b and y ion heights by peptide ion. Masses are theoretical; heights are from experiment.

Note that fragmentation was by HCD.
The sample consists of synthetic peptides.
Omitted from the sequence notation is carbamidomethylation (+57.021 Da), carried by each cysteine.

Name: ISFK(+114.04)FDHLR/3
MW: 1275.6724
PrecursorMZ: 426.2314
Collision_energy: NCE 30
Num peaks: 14
175.1190 30 y1+
201.1234 12 b2+
213.1346 4 y3++
288.2030 22 y2+
344.1823 3 y5++
425.2619 50 y3+
465.2512 47 y6++
538.7855 35 y7++
540.2889 44 y4+
582.3015 64 y8++
590.3297 2 b4+
687.3573 100 y5+
929.4952 31 y6+
989.4839 3 b7+

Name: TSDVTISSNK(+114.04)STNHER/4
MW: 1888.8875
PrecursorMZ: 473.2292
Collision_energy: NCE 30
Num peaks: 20
175.1190 7 y1+
189.0870 14 b2+
304.1139 11 b3+
304.1616 6 y2+
372.1752 8 y6++
403.1823 10 b4+
425.2008 8 y10+++
441.2205 10 y3+
493.2441 12 y7++
504.2300 10 b5+
550.2656 16 y8++
555.2634 10 y4+
593.7816 32 y9++
637.2976 100 y10++
656.3110 10 y5+
693.8397 27 y11++
743.3431 24 y6+
744.3635 45 y12++
793.8977 5 y13++
985.4810 3 y7+

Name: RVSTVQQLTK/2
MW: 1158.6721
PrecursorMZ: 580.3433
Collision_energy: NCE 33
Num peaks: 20
147.1128 42 y1+
248.1605 57 y2+
256.1768 4 b2+
272.1661 5 b5++
336.1954 26 b6++
361.2445 15 y3+
400.2247 21 b7++
444.2565 23 b4+
456.7667 6 b8++
489.3031 6 y4+
507.2906 15 b9++
543.3250 62 b5+
617.3617 5 y5+
671.3835 82 b6+
716.4301 4 y6+
799.4421 100 b7+
904.5098 4 y8+
912.5261 56 b8+
1003.5782 3 y9+
1013.5738 26 b9+

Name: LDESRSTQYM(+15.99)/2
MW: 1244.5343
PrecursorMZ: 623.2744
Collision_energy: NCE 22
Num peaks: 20
166.0532 76 y1+
229.1183 19 b2+
329.1166 92 y2+
358.1609 6 b3+
457.1751 8 y3+
459.2198 5 b8++
509.2189 10 y8++
540.7515 17 b9++
558.2228 6 y4+
566.7324 4 y9++
601.2940 11 b5+
645.2549 4 y5+
688.3260 7 b6+
789.3737 21 b7+
801.3560 5 y6+
888.3880 16 y7+
917.4323 100 b8+
1017.4306 23 y8+
1080.4956 81 b9+
1132.4575 14 y9+

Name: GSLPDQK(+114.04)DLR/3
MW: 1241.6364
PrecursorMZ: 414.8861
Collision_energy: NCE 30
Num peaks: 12
145.0608 8 b2+
175.1190 11 y1+
288.2030 86 y2+
387.2169 1 y5++
403.2299 14 y3+
444.7303 4 y6++
493.2567 100 y7++
549.7988 6 y8++
645.3679 12 y4+
773.4265 19 y5+
888.4534 37 y6+
985.5061 4 y7+

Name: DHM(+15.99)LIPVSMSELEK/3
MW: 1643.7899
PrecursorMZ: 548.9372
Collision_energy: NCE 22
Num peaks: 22
147.1128 1 y1+
253.0931 2 b2+
313.6520 14 b5++
362.1783 47 b6++
368.6809 4 y6++
389.2395 2 y3+
400.1285 4 b3+
411.7126 6 b7++
412.1969 10 y7++
455.2286 5 b8++
510.2575 100 y9++
513.2126 42 b4+
518.2820 3 y4+
605.3141 20 y5+
626.2966 82 b5+
723.3494 2 b6+
736.3546 15 y6+
822.4178 7 b7+
823.3866 73 y7+
909.4499 3 b8+
922.4550 9 y8+
1019.5078 38 y9+

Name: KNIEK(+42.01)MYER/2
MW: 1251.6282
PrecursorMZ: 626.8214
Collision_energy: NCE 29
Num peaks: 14
175.1190 25 y1+
243.1452 19 b2+
304.1616 8 y2+
356.2292 14 b3+
467.2249 12 y3+
485.2718 3 b4+
598.2654 25 y4+
655.3774 4 b5+
768.3709 46 y5+
897.4135 66 y6+
949.4811 3 b7+
1010.4976 80 y7+
1078.5238 2 b8+
1124.5405 100 y8+